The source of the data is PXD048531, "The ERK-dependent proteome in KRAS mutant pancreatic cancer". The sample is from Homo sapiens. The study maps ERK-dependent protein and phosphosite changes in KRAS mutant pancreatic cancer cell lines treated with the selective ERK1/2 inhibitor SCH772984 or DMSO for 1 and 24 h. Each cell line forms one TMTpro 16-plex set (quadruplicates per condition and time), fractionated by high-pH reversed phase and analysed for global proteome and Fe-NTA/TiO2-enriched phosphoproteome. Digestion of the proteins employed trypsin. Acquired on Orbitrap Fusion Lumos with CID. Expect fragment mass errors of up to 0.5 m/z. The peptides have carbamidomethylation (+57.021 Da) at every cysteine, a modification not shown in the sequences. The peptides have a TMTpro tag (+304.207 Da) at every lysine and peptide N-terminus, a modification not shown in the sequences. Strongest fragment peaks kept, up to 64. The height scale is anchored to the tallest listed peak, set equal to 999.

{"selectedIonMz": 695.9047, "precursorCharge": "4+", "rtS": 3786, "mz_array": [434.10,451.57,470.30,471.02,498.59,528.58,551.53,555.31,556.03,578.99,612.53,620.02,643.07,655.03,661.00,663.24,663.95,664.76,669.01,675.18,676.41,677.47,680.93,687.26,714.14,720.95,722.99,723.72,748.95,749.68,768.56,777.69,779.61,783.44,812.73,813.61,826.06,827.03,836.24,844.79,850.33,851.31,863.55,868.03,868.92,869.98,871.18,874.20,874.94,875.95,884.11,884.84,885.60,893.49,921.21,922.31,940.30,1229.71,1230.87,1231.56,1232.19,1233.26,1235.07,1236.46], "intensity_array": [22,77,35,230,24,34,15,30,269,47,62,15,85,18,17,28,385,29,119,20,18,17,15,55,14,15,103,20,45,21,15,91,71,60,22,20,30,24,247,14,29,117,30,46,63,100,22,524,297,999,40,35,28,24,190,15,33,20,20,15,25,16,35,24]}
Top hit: EKEDLLCGATDGKK
Estimated confidence: 99%
Modified residues: only the fixed ones
Monoisotopic mass: 2779.5896 Da
Matched intensity: 31%
Cleavages seen: 8 of 13
Source protein: Cation-independent mannose-6-phosphate receptor (IGF2R, P11717)
Protein positions: 469-482
Species: Homo sapiens
Measured neutral mass: 2779.590 Da
Ion assignments: 471.02: y3^2, 556.03: b4^2, 578.99: y5^2, 612.53: b5^2, 643.07: y7^2, 669.01: b6^2, 722.99: y8^2, 748.95: b7^2, 777.69: b8^2 or b13^3, 779.61: y9^2, 836.24: y10^2, 863.55: b10^2, 893.49: y11^2, 921.21: b11^2